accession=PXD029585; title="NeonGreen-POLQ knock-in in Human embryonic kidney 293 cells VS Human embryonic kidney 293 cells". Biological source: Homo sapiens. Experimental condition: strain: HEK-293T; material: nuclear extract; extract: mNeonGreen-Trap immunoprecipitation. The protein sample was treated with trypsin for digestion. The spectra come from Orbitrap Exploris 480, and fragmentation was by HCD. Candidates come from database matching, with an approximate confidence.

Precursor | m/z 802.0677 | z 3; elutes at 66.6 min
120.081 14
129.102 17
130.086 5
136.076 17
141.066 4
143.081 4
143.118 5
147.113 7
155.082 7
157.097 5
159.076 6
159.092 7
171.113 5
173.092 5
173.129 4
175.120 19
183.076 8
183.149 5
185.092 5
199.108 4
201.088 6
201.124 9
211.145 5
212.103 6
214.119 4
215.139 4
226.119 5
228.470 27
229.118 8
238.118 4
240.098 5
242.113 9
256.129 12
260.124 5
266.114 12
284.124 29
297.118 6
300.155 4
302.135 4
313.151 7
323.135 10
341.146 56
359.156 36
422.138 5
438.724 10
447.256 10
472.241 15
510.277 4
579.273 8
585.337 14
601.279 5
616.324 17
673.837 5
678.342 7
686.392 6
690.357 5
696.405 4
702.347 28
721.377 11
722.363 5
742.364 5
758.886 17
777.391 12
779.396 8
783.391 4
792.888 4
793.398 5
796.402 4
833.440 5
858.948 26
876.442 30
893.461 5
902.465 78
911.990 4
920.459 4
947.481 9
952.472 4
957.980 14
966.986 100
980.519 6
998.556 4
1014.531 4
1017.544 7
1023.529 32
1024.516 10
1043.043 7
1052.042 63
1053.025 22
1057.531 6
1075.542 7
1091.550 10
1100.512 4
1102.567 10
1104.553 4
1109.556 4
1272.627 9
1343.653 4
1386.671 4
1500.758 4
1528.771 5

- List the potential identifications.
  1. (ac)-GTTGLESLSLGDRGAAPTVTSSER (confidence 0.99)

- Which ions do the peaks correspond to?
  internal TG-H2O: 141.066
internal AA: 143.081
internal GL-CO: 143.118
internal TG: 159.076
internal GL: 171.113
a2: 173.092
internal SL-CO: 173.129
y1: 175.120
b2-H2O: 183.076
internal PT: 199.108
b2: 201.088
internal SL: 201.124
internal TTG-H2O: 242.113
internal TTG: 260.124
b3-H2O: 284.124
internal GLE: 300.155
b3: 302.135
b4-H2O: 341.146
b4: 359.156
y8²⁺: 438.724
b5: 472.241
y5: 579.273
b6: 601.279
y12²⁺: 616.324
y13²⁺: 673.837
y6: 678.342
y14²⁺: 702.347
y15²⁺: 758.886
y7: 779.396
b8-H2O: 783.391
y16-H2O²⁺: 793.398
precursor-NH3³⁺: 796.402
y17²⁺: 858.948
y8: 876.442
y18-H2O²⁺: 893.461
y18²⁺: 902.465
y9: 947.481
y19-H2O²⁺: 957.980
y19²⁺: 966.986
y20-H2O²⁺: 1014.531
y20²⁺: 1023.529
y21²⁺: 1052.042
y11-H2O: 1057.531
y11: 1075.542
y22²⁺: 1102.567
a16: 1500.758
b16: 1528.771

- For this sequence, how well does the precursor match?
  -2.7 ppm, based on a calculated m/z of 802.0699.

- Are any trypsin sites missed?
  1 missed, following R13.

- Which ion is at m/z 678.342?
  The peak at m/z 678.342 is the ion y6, which here means the last 6 residues (VTSSER), charge 1+.